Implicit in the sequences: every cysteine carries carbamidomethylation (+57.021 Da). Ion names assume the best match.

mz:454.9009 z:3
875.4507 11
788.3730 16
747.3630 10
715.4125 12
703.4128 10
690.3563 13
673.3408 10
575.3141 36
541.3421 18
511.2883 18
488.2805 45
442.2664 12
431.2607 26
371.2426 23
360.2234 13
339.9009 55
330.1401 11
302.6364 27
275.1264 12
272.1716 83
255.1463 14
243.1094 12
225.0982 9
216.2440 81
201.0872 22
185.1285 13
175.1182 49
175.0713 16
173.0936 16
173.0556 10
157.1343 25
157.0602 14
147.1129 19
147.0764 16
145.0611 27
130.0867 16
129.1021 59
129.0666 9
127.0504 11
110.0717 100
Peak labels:
147.11	y(1)
360.22	y(3)
431.26	y(4)
488.28	y(5)
575.31	y(6)
747.36	y(8)
442.27	b(4)
788.37	b(8)
129.10	y(1)-18
130.09	y(1)-17
511.29	b(5)-18
243.11	int(GAN)
330.14	int(SGAN)
Possible identities:
#1 KLAESSGDSGANVK - 0.99
Monoisotopic mass: 1361.6787 Da
Precursor mass error: +1.6 ppm
Bond coverage: 7 of 13

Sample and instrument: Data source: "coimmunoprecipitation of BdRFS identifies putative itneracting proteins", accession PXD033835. The specimen is from Brachypodium distachyon. Co-IP eluates run briefly on 12.5% SDS-PAGE, excised as single band, reduced, alkylated, in-gel trypsin digested; nanoLC on C18 PepMap 25 cm, 30 min gradient; Q Exactive HF-X top-15 DDA with HCD. The sample: material: leaf; health: healthy; extract: co-immunoprecipitation eluate, in-gel trypsin digest. Enzymatic digestion was performed using trypsin. For these spectra the fragmentation method was HCD.